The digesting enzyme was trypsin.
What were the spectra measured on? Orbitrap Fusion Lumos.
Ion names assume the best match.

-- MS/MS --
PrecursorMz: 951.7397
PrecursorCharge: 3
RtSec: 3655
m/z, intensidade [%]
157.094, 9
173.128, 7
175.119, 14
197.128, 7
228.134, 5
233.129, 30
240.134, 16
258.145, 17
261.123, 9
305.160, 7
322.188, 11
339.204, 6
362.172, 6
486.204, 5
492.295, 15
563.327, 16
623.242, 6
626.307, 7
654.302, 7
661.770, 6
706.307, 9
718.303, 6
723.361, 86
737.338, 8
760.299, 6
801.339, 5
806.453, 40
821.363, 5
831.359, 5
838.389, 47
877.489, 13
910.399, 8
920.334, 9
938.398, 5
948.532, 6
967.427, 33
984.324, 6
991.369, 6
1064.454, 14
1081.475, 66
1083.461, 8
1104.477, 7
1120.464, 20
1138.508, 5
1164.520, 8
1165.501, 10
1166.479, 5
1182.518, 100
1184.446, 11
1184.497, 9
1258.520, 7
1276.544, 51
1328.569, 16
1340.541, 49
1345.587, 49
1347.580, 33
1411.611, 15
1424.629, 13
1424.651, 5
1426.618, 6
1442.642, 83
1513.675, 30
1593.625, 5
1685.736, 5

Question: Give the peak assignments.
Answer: {"175.119": "y1 +R", "322.188": "y2 +F", "492.295": "y4 +GI", "563.327": "y5 +A", "723.361": "y6 +C(+57.02)", "838.389": "y7 +D", "967.427": "y8 +E", "1081.475": "y9 +N", "1182.518": "y10 +T", "1345.587": "y11 +Y", "1442.642": "y12 +P", "1513.675": "y13 +A", "1685.736": "y15 +GD", "258.145": "b3 +GVT", "654.302": "b6 +VC(+57.02)H", "801.339": "b7 +M(+15.99)", "938.398": "b8 +H", "1340.541": "b12", "305.160": "y2-NH3", "821.363": "y7-NH3", "1064.454": "y9-NH3", "1164.520": "y10-H2O", "1165.501": "y10-NH3", "1328.569": "y11-NH3", "1424.629": "y12-H2O", "240.134": "b3-H2O", "339.204": "b4-H2O", "737.338": "b7-CH4SO", "1276.544": "b12-CH4SO", "661.770": "b12-H2O^2+", "1347.580": "b13-CH4SO", "626.307": "a6", "910.399": "a8", "233.129": "internal PY-CO", "261.123": "internal PY", "362.172": "internal PYT"}

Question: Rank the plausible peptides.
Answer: GVTVC(+57.02)HM(+15.99)HTEGDAPYTNEDC(+57.02)AGIFR
Probability: 0.99
Alternatives: none